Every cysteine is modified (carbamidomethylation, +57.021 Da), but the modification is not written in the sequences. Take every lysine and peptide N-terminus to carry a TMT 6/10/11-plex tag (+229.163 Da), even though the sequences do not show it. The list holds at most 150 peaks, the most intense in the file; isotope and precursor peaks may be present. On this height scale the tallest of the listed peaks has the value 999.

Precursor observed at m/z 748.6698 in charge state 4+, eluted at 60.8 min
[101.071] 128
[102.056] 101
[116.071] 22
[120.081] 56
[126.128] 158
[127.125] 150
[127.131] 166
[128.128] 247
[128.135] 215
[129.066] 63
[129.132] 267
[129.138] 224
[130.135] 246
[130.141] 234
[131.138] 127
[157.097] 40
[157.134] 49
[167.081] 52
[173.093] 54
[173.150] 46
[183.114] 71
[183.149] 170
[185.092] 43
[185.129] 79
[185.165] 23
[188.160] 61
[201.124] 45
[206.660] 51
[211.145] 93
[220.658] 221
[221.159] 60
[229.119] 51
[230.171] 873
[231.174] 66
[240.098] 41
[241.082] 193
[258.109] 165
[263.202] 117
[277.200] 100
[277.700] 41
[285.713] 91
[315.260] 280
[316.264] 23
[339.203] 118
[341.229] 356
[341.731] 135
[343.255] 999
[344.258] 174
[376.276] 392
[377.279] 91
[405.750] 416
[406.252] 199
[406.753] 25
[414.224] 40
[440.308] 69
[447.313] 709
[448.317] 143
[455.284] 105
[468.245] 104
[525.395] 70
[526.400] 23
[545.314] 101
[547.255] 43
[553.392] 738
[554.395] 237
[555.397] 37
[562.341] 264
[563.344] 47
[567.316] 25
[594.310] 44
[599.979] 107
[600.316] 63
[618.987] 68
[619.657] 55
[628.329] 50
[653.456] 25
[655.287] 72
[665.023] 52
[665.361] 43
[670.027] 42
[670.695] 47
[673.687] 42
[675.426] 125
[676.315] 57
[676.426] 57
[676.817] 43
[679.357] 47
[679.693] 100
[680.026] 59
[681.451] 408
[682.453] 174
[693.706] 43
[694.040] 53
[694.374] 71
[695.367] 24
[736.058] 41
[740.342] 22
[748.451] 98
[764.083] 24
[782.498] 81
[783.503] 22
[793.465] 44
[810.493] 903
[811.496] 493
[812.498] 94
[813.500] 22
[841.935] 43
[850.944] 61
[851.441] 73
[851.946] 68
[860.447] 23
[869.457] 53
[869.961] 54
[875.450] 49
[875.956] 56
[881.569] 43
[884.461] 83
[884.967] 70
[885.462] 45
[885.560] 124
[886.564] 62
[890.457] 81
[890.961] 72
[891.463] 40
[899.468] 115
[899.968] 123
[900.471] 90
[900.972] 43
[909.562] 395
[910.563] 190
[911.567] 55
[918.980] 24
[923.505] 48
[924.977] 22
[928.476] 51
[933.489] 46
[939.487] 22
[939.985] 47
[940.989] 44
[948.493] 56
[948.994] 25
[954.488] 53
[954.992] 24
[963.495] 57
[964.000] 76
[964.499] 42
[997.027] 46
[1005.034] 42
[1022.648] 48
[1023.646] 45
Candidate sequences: no confident match
Observed mass: 2990.650 Da

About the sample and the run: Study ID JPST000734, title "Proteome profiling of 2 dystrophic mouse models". The biological material was derived from Mus musculus. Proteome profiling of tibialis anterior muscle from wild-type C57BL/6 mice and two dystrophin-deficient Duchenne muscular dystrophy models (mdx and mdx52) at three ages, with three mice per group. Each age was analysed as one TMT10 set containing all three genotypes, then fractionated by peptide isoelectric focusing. The sample: strain: C57BL/6 background; material: tibialis anterior muscle; health: mixed: healthy and Duchenne muscular dystrophy models; multiplexed genotypes: wild type, mdx, mdx52 (3 mice each); fraction: IEF fraction 41. The peptides come from proteins digested with trypsin. The instrument was Q Exactive, and the fragmentation method was HCD.